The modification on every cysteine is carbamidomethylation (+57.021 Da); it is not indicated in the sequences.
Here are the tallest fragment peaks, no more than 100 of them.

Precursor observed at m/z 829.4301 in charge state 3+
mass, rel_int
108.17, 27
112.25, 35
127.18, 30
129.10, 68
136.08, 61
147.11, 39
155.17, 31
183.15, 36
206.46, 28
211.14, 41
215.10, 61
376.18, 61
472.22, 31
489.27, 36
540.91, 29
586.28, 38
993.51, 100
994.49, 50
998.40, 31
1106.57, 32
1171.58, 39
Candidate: VDLEEIKNNDPLLYNNIINDK, probable, 90%
Formula: C109H176N28O38
Calculated mass: 2485.2700 Da
Explained intensity: 63%
Taxon: Anncaliia algerae
Peaks accounted for: [(129.10, "y(1)-H2O"), (136.08, "immonium Y"), (147.11, "y(1)"), (183.15, "int. PL-CO"), (211.14, "int. PL"), (215.10, "b(2)"), (376.18, "y(3)"), (489.27, "y(4)"), (586.28, "b(5)"), (993.51, "y(8)"), (1106.57, "y(9)")]

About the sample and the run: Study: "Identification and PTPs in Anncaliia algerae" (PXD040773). The sample under study is from Anncaliia algerae. The study sought new polar tube proteins of the microsporidian Anncaliia algerae. Polar tubes were purified from germinated spores, and their proteins were extracted in three ways (total extract, SDS extract, and sequential SDS then DTT extract) and identified by LC-MS/MS. Recorded for this sample: material: purified polar tubes from germinated spores; extract: sequential extract: 2.5% SDS, then 2.5% SDS with 100 mM DTT. Digested with trypsin. Instrument: Q Exactive HF (fragmentation by HCD).